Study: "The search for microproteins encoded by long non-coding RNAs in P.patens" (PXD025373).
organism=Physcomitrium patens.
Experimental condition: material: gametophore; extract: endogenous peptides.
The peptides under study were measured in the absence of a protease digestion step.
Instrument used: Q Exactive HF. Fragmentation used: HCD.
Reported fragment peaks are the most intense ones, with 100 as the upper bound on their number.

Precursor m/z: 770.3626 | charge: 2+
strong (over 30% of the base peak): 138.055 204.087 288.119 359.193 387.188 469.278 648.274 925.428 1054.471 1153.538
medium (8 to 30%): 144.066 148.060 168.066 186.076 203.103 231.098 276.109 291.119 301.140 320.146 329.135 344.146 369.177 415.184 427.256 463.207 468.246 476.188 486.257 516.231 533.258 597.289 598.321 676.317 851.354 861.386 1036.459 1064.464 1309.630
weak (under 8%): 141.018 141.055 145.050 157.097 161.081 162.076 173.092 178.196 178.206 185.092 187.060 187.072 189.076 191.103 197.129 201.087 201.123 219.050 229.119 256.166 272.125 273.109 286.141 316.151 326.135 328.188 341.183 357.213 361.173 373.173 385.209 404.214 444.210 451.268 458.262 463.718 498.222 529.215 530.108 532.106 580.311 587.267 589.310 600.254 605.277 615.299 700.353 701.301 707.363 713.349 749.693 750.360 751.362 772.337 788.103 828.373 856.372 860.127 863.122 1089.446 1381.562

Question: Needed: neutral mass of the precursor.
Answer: Applying (m/z − 1.00728) × 2 yields 1538.711 Da.

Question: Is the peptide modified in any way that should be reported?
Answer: No, there is none to report.

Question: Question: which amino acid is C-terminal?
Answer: Residue: lysine (K).

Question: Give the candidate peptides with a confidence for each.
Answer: TEGVVEPDDEPPQK
Probability: 99%
Not ruled out: none in contention

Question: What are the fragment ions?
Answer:
203.103 a2
231.098 b2
256.166 int(GVV)
286.141 int(EGV)
288.119 b3
328.188 int(VVE)
359.193 a4
369.177 b4-H2O
385.209 int(EGVV)
387.188 b4
451.268 y4-H2O
458.262 a5
468.246 b5-H2O
469.278 y4
486.257 b5
580.311 y5-H2O
597.289 b6-H2O
598.321 y5
615.299 b6
713.349 y6
828.373 y7
925.428 y8
1036.459 y9-H2O
1054.471 y9
1153.538 y10
1309.630 y12

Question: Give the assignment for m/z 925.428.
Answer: It is y8 at m/z 925.428: the last 8 residues (PDDEPPQK), charge 1+.

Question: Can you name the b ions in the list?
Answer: b2, b3, b4, b5 and b6.

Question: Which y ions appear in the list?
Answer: y4, y5, y6, y7, y8, y9, y10 and y12.